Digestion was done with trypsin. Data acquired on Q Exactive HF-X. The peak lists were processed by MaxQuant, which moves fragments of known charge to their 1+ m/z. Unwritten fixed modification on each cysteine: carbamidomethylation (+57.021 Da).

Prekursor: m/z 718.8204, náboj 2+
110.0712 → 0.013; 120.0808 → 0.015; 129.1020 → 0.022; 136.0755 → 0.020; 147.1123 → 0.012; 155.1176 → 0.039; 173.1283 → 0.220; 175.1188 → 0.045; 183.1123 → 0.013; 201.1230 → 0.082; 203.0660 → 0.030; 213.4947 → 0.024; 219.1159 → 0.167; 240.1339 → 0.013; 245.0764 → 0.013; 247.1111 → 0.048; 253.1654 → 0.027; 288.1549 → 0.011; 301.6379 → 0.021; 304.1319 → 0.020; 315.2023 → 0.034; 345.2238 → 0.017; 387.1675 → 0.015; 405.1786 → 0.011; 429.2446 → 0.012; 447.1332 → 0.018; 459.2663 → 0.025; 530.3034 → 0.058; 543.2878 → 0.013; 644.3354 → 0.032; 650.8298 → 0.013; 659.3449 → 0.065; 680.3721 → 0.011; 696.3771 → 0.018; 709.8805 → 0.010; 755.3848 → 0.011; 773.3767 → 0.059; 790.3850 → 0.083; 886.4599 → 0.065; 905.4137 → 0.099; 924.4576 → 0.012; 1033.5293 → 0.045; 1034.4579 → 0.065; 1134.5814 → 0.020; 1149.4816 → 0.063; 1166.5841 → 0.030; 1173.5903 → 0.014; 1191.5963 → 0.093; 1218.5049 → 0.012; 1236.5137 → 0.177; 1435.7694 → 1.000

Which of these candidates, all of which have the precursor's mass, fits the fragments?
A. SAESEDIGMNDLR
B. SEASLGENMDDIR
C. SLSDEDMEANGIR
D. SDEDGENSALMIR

Which one? C, SLSDEDMEANGIR. Matches among the b and y ions: 1 for A, 1 for B, 12 for C and 3 for D.

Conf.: 99%
Fragment assignments:
y1: 175.12
y3: 345.22
y4: 459.27
y5: 530.30
y6: 659.34
y7: 790.39
y8: 905.41
y9: 1034.46
y10: 1149.48
y11: 1236.51
b2: 201.12
b3: 288.15
y11-H2O: 1218.50
b2-H2O: 183.11
a2: 173.13
internal SDED: 447.13